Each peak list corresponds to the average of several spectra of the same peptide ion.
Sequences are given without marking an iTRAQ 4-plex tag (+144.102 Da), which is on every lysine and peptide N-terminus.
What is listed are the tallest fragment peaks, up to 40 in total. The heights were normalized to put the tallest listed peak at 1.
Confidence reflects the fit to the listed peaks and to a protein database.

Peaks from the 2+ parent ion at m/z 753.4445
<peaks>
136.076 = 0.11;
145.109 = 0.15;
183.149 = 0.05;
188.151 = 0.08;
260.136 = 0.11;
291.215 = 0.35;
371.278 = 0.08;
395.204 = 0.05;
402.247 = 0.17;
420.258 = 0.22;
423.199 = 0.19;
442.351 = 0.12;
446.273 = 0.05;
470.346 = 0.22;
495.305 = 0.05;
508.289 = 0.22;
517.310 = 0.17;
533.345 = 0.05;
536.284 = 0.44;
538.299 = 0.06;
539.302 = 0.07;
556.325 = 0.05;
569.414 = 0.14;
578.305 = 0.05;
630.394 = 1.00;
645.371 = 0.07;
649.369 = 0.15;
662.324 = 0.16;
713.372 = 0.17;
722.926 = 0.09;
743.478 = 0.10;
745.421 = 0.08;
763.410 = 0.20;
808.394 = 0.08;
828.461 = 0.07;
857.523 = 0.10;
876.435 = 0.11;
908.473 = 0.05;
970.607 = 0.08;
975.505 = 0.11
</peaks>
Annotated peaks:
y1 +K	291.215
y2 +E	420.258
y3 +I	533.345
y4 +P	630.394
y5 +L	743.478
y6 +N	857.523
y7 +L	970.607
b1 +D	260.136
b2 +Y	423.199
b3 +L	536.284
b4 +L	649.369
b5 +N	763.410
y2-H2O	402.247
a2	395.204
a3	508.289
Imm-Y	136.076
whole tag	145.109
Suggested sequence: DYLLNLPIEK
ID confidence: near certain, 99%
Alternatives: none close
Share of listed intensity explained: 63%
Cleavages seen: 9 of 9
Stretches of unproven order: none

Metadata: Source species: Plasmodium falciparum. Fragmented using HCD.